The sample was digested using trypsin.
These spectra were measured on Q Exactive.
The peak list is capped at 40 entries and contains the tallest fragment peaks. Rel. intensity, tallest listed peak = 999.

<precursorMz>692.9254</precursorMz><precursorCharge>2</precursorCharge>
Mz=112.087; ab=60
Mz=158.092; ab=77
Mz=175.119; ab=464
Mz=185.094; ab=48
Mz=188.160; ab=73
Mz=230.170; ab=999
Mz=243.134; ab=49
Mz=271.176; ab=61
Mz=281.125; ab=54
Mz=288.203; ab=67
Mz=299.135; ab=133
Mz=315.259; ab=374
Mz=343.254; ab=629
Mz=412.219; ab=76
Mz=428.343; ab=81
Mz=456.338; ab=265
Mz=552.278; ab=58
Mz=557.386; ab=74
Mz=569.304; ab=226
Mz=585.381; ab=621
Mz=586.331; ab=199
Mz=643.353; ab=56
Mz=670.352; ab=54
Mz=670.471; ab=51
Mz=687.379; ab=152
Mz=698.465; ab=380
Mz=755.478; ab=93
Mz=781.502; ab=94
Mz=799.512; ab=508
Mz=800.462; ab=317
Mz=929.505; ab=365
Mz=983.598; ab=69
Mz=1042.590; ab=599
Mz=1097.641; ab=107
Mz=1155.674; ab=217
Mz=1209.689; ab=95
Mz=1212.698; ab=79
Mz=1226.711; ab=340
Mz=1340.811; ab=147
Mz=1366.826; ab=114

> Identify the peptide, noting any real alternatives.
[TMT6plex]-LIEITPSNLR 99%

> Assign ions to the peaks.
175.119 [y1]; 288.203 [y2]; 586.331 [y5]; 687.379 [y6]; 800.462 [y7]; 929.505 [y8]; 1042.590 [y9]; 343.254 [b1]; 456.338 [b2]; 585.381 [b3]; 698.465 [b4]; 799.512 [b5]; 983.598 [b7]; 1097.641 [b8]; 158.092 [y1-NH3]; 271.176 [y2-NH3]; 569.304 [y5-NH3]; 670.352 [y6-NH3]; 781.502 [b5-H2O]; 315.259 [a1]; 428.343 [a2]; 557.386 [a3]; 670.471 [a4]; 185.094 [int. PS]; 243.134 [int. IE]; 281.125 [int. PSN-H2O]; 299.135 [int. PSN]; 412.219 [int. PSNL]; 112.087 [Imm-R-NH3]; 230.170 [whole tag]